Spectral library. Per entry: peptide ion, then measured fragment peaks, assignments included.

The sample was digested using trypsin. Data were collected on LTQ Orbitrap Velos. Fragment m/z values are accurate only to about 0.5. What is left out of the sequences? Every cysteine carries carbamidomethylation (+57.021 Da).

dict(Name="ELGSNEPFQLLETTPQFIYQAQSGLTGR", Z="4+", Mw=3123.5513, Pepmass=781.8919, peaks=[(771.5, 100, "b14-H2O++"), (718.3, 81, "y7+"), (590.3, 79, "y6+"), (503.3, 76, "y5+"), (949.5, 73), (884.5, 70, "y16++"), (762.6, 63), (789.4, 58, "y8+"), (948.8, 50, "y17++"), (834.0, 44, "y15++"), (1080.5, 43, "y10+"), (1115.5, 41, "b10+"), (763.5, 36), (917.4, 35, "y9+"), (614.7, 33), (558.4, 32), (768.7, 30), (869.0, 29), (1005.7, 29, "y18++"), (615.4, 29), (721.5, 29), (765.6, 28), (720.7, 28), (1002.4, 27, "b9+"), (679.9, 26), (630.3, 26, "b6+"), (729.7, 25), (1063.5, 25, "y10-NH3+"), (719.3, 25, "y7+ iso1"), (1014.1, 24, "b18-H2O++"), (1023.3, 23), (504.3, 23, "y5+ iso1"), (730.5, 22), (875.7, 22), (967.2, 22), (333.1, 21, "y3+"), (591.3, 21, "y6+ iso1"), (679.1, 21), (1081.4, 21, "y10+ iso1"), (612.3, 20), (966.3, 20), (940.1, 19), (848.4, 18), (1014.9, 18), (373.1, 18), (772.3, 17), (1116.5, 16, "b10+ iso1"), (540.7, 16, "y10++"), (874.7, 16), (486.3, 16), (790.3, 15, "y8+ iso1"), (976.5, 15), (854.0, 15), (1003.4, 15, "b9+ iso1"), (728.4, 14), (766.4, 14), (764.5, 14), (446.3, 14, "y4+"), (757.5, 13), (613.3, 13), (885.6, 13), (797.5, 13), (932.2, 12), (670.4, 12)])
Confidence: 0.99

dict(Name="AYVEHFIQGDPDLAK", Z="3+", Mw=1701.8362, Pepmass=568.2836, peaks=[(735.1, 100, "y13++"), (715.4, 35, "y7+"), (558.6, 30), (559.5, 27), (494.9, 27, "b8++"), (416.9, 25), (735.9, 21), (550.5, 20), (543.4, 19, "y5+"), (533.7, 17), (685.6, 14, "y12++"), (716.4, 13, "y7+ iso1"), (843.5, 12, "y8+"), (549.5, 12), (556.5, 11), (422.4, 11, "y8++"), (551.4, 11), (544.5, 10), (860.4, 10, "b7+"), (207.1, 9, "a2+"), (545.4, 8), (546.6, 8), (413.4, 8), (235.1, 8, "b2+"), (523.4, 8), (726.6, 8), (552.5, 7), (555.6, 7), (522.3, 7), (745.7, 6), (547.6, 6), (536.6, 6), (592.4, 6), (481.1, 6), (524.4, 6), (553.6, 6), (439.3, 6), (844.5, 5, "y8+ iso1"), (676.6, 5), (743.5, 5), (678.5, 5), (746.5, 5), (430.7, 5), (486.4, 5), (541.5, 5), (580.7, 5), (542.5, 5), (658.5, 5, "y6+"), (532.5, 5), (431.4, 5), (557.5, 5), (489.4, 5), (495.9, 5), (490.4, 5), (861.4, 5, "b7+ iso1"), (816.7, 5), (581.5, 5), (528.4, 4), (510.2, 4), (686.5, 4), (747.4, 4), (516.6, 4), (531.5, 4), (539.5, 4)])
Confidence: 0.99